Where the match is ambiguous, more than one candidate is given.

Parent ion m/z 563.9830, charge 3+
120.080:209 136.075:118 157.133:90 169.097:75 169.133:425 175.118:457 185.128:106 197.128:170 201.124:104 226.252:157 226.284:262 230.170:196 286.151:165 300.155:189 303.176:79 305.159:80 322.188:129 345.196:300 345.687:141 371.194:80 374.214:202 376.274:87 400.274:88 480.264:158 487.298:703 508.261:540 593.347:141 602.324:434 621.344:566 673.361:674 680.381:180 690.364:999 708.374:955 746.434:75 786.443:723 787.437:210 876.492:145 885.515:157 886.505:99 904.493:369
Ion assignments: 136.075 Imm-Y | 157.133 int(LA-CO) | 169.133 int(PV-CO) | 175.118 y1 | 185.128 int(LA) | 197.128 int(PV) | 201.124 int(LS) | 230.170 intact tag | 286.151 y2-NH3 | 300.155 int(LAD) | 303.176 y2 | 345.196 b1 | 371.194 int(ADLA) | 374.214 y3 | 480.264 a2 | 487.298 y4 | 508.261 b2 | 593.347 a3 | 602.324 y5 | 621.344 b3 | 673.361 y6 | 680.381 a4 | 690.364 b4-H2O | 708.374 b4 | 786.443 y7 | 885.515 y8 | 904.493 b6
Top hit: (tmt)-DYLSPVLADLAQR, probability 99%
Modified residues: a TMT 6/10/11-plex tag on the N-terminus; Elemental formula: C73[13C]4H125N18[15N]O23; Matched intensity: 84%; Backbone bonds with an ion: 12 of 12; Protein match: Ribosome-releasing factor 2, mitochondrial (GFM2, Q969S9); Protein positions: 699-711; Organism: Homo sapiens; Measured neutral mass: 1688.927 Da; Order taken from the database: none

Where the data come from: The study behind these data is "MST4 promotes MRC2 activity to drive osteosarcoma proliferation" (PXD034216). The sample is from Homo sapiens. Conditions of this sample: strain: SaOS-2; material: osteosarcoma cells; tmt mix: MST4 overexpression and empty vector control, three replicates each. The enzyme used for digestion was trypsin. How were the spectra acquired? On Orbitrap Fusion, using HCD.